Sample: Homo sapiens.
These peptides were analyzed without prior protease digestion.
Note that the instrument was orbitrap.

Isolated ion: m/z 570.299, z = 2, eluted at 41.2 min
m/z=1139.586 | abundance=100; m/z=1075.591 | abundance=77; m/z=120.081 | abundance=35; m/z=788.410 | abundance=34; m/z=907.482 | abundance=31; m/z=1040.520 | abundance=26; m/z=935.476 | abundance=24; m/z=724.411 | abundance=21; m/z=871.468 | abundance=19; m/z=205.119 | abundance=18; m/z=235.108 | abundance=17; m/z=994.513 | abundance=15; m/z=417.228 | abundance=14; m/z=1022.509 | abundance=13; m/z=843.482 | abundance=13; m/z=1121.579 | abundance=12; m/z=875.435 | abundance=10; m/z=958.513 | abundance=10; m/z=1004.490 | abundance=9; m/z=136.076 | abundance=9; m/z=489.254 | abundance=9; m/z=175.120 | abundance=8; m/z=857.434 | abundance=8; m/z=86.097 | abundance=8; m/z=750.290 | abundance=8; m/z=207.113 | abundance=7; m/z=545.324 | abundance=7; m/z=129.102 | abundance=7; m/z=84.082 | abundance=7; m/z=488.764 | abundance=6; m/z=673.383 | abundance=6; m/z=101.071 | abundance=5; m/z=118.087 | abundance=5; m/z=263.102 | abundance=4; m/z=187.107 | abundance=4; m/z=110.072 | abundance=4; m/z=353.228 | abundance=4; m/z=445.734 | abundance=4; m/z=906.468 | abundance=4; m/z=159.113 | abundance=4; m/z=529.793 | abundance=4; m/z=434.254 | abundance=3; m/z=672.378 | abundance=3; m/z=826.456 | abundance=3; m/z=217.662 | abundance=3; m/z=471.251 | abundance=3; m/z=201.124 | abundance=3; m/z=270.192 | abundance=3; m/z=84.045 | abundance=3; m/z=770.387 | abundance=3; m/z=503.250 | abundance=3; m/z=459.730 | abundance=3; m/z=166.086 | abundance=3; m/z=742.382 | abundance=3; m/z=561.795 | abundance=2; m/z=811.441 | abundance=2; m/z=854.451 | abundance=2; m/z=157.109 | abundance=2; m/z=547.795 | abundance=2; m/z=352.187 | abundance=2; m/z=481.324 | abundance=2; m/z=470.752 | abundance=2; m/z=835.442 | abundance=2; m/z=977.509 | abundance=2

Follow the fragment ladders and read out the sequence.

In neutral form, the 2+ precursor at m/z 570.299 has a mass of 1138.583 Da.

Starting from water plus a proton (19.018), the y series reads from the C-terminus:
y1 118.087: +99.069 = V
y2 205.119: +87.032 = S
y3 352.187: +147.068 = F
Step from the last y ion to MH+: 787.40 = a gap that this step does not resolve

Series: b; read from: N-terminus; start: a proton (1.007):
b2 270.192: +269.185 = perhaps L/I + R (order unknown)
b3 417.228: +147.036 = M(+15.99)
b4 545.324: +128.096 = K
b5 673.383: +128.059 = Q
b6 788.410: +115.027 = D
b7 935.476: +147.066 = F
b8 1022.509: +87.033 = S
Remainder from the last b ion to MH+ minus water: 99.07 = V

Result: <269.185>M(+15.99)KQDFSV, incomplete where a mass is shown.

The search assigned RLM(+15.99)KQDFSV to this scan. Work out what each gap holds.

- RL: calculated 269.185, observed 269.185
Whole peptide: calculated 1138.580 Da, measured 1138.583.

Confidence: 0.99
Peak identities: y_1 = 118.087, y_2 = 205.119, y_3 = 352.187, b_2 = 270.192, b_3 = 417.228, b_4 = 545.324, b_5 = 673.383, b_6 = 788.410, b_7 = 935.476, b_8 = 1022.509, y_2-H2O = 187.107, b_3-CH4SO = 353.228, b_4-CH4SO = 481.324, b_6-CH4SO = 724.411, b_7-NH3^2 = 459.730, b_8-CH4SO = 958.513, b_8-NH3^2 = 503.250, a_7 = 907.482, a_8 = 994.513, p = 1139.586, Imm-Q-NH3 = 84.045, Imm-K-NH3 = 84.082, Imm-L/I = 86.097, Imm-Q = 101.071, Imm-F = 120.081